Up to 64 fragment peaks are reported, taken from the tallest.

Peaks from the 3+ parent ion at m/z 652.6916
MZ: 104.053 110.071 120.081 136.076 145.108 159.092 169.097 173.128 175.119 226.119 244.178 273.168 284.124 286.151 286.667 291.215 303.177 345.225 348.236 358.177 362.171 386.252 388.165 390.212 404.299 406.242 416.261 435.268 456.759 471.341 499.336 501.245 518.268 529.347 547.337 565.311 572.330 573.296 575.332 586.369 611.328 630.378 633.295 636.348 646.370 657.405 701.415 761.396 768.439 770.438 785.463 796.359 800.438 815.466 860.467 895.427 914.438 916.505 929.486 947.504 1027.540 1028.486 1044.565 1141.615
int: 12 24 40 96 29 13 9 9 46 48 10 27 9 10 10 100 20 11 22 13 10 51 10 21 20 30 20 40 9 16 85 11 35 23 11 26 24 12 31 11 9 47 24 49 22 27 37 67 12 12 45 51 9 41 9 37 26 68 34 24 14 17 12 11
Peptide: (+144.10)-QLIMANPQMQQLIQR
Chance of being right: 99%
Modified residues: an iTRAQ 4-plex tag on the N-terminus | Molecular formula: C81[13C]3H146N25[15N]O23S2 | Theoretical neutral mass: 1955.0567 Da | Explained intensity: 35% | Backbone bonds with an ion: 14 of 14 | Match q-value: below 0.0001 | Neutral mass: 1955.053 Da
Peak annotations: y1 at 175.119, y2 at 303.177, y3 at 416.261, y4 at 529.347, y5 at 657.405, y6 at 785.463, y7 at 916.505, y8 at 1044.565, y9 at 1141.615, b1 at 273.168, b2 at 386.252, b3 at 499.336, b4 at 630.378, b5 at 701.415, y2-NH3 at 286.151, y6-NH3 at 768.439, y8-NH3 at 1027.540, a3 at 471.341, int. QMQ at 388.165, M immonium at 104.053, cleaved tag at 145.108

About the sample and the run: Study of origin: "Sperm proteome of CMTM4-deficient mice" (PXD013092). Source species: Mus musculus. For digestion, trypsin was used. What were the spectra measured on? Q Exactive.